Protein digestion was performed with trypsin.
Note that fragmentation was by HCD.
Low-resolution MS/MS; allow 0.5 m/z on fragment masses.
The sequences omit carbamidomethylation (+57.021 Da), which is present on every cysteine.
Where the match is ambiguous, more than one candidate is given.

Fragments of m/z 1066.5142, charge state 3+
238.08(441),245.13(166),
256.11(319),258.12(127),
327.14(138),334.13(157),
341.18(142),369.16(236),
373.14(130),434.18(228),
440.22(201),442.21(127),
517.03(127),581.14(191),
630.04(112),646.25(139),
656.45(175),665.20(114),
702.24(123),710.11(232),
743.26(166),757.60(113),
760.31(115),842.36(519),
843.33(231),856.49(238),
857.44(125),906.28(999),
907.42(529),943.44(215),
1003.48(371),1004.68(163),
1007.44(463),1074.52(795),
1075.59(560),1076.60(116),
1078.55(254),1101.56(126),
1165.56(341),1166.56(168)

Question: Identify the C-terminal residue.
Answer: Lysine, symbol K.

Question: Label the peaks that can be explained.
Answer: 434.18 = y4 | 581.14 = y5 +M(+15.99) | 710.11 = y6 +E | 906.28 = y8 +PV | 1007.44 = y9 +T | 1078.55 = y10 +A | 1165.56 = y11 +S | 442.21 = b4 | 743.26 = b7 +EGD | 856.49 = b8 +I | 1003.48 = b9 +F | 1074.52 = b10 +A | 630.04 = b12(2+) +PS | 665.20 = b13(2+) +A | 757.60 = b15(2+) +IA | 258.12 = y2-18 | 857.44 = b8 M+1 | 907.42 = y8 M+1 | 1075.59 = b10 M+1 | 1166.56 = y11 M+1

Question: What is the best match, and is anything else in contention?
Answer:
#1 KAELEGDIFAPSAIAFDEQSATPVEM(+15.99)SAEK [99%]